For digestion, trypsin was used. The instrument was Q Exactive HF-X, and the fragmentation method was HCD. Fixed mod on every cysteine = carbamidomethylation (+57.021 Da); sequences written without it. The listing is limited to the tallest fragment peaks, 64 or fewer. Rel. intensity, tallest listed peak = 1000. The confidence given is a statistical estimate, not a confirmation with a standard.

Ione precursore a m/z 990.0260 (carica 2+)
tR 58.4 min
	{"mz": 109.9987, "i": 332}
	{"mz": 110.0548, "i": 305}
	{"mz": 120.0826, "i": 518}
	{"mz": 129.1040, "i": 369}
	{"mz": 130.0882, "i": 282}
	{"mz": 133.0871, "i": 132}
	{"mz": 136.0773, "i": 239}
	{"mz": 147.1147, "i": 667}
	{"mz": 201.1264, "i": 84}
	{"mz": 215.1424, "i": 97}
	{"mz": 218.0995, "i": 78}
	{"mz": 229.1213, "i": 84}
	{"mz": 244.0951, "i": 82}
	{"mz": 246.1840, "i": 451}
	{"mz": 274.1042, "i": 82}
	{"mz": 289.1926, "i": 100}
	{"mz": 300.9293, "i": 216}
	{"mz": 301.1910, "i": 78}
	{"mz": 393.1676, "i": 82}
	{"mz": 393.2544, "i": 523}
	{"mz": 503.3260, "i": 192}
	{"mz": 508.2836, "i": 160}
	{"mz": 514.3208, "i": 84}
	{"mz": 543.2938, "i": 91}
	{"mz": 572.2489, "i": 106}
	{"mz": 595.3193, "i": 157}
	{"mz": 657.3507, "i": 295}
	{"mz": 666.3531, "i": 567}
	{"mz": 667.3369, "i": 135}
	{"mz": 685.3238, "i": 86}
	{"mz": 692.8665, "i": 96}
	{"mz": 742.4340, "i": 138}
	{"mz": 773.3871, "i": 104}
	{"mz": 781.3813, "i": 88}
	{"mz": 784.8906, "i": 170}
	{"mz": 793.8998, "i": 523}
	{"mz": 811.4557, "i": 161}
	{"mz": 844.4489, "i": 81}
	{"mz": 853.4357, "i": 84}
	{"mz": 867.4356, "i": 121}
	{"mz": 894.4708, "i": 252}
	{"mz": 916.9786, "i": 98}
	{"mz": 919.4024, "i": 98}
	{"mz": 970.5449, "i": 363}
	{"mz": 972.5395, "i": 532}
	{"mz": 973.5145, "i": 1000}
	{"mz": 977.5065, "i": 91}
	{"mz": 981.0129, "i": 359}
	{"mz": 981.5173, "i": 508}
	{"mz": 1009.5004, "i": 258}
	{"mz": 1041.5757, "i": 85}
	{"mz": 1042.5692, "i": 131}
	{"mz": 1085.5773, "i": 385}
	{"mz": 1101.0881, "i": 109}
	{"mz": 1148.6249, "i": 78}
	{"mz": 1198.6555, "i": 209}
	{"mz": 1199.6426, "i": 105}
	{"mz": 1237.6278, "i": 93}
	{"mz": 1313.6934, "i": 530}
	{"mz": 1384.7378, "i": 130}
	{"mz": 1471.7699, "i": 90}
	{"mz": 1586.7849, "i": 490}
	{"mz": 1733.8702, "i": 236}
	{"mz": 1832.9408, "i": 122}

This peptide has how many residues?
17 residues long.

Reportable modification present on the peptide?
Nope.

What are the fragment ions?
- 147.1147: y1+ +K
- 246.1840: y2+ +V
- 393.2544: y3+ +F
- 508.2836: y4+ +D
- 595.3193: y5+ +S
- 666.3531: y6+ +A
- 781.3813: y7+ +D
- 894.4708: y8+ +L
- 1009.5004: y9+ +D
- 1237.6278: y11+ +LD
- 514.3208: b4+
- 742.4340: b6+ +VE
- 970.5449: b8+ +LD
- 1085.5773: b9+ +D
- 543.2938: b9++
- 1198.6555: b10+ +L
- 1313.6934: b11+ +D
- 657.3507: b11++
- 1384.7378: b12+ +A
- 692.8665: b12++
- 1471.7699: b13+ +S
- 1586.7849: b14+ +D
- 793.8998: b14++
- 1733.8702: b15+ +F
- 867.4356: b15++
- 1832.9408: b16+ +V
- 916.9786: b16++
- 129.1040: y1-H2O+
- 130.0882: y1-NH3+
- 784.8906: b14-H2O++
- 981.0129: precursor-H2O++
- 981.5173: precursor-NH3++
- 201.1264: int VE-CO
- 229.1213: int VE
- 120.0826: imm. F

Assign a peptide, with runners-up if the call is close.
FPIRVELDDLDASDFVK
Reliability: high

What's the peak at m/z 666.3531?
That's y6+ at m/z 666.3531, in other words the last 6 residues (ASDFVK), charge 1+.

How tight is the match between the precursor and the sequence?
A theoretical m/z of 990.0097 puts the error at +16.5 ppm.

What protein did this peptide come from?
ATP-dependent protease ATPase subunit HslU (hslU, A0AAW9K418, Carnobacterium maltaromaticum), residues 354 to 370.

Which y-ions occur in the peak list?
y1, y2, y3, y4, y5, y6, y7, y8, y9 and y11.